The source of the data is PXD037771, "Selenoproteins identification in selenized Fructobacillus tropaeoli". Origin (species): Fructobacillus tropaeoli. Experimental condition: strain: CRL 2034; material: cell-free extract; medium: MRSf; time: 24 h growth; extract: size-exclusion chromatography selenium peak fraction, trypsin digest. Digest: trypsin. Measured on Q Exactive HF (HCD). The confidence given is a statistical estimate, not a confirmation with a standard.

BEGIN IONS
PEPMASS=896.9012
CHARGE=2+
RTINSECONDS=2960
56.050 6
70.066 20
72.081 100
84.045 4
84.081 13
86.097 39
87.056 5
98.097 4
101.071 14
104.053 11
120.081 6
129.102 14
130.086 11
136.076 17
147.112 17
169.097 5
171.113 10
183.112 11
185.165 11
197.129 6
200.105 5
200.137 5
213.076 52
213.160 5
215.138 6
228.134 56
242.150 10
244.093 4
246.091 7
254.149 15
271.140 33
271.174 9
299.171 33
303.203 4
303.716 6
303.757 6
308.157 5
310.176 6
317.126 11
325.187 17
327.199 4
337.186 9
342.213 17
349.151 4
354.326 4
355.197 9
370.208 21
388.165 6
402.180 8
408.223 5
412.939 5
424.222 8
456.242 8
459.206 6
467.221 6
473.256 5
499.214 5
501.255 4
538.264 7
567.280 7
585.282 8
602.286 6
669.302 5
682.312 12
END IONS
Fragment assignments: 147.112 = y1+ +K, 310.176 = y2+ +Y, 424.222 = y3+ +N, 538.264 = y4+ +N, 682.312 = y6+ +GS, 228.134 = b3+ +GAV, 299.171 = b4+ +A, 370.208 = b5+ +A, 501.255 = b6+ +M, 129.102 = y1-H2O+, 130.086 = y1-NH3+, 669.302 = b8-NH3+, 101.071 = a2+, 200.137 = a3+, 271.174 = a4+, 342.213 = a5+, 473.256 = a6+, 171.113 = int. AV, 242.150 = int. AVA, 246.091 = int. MN, 317.126 = int. AMN, 349.151 = int. NAY, 388.165 = int. AAMN, 72.081 = V immonium, 84.081 = K-NH3 immonium, 87.056 = N immonium, 104.053 = M immonium, 120.081 = F immonium, 136.076 = Y immonium
Ranking:
1) GAVAAMNAYFDGSNNYK [confident, 99%]
PTMs: none
Molecular formula: C78H113N21O26S
Mass error: -0.4 ppm
Intensity explained: 56%
Precursor neutral mass: 1791.788 Da
Order not fixed by the main ion series: G1-V3, N7-D11, G12-S13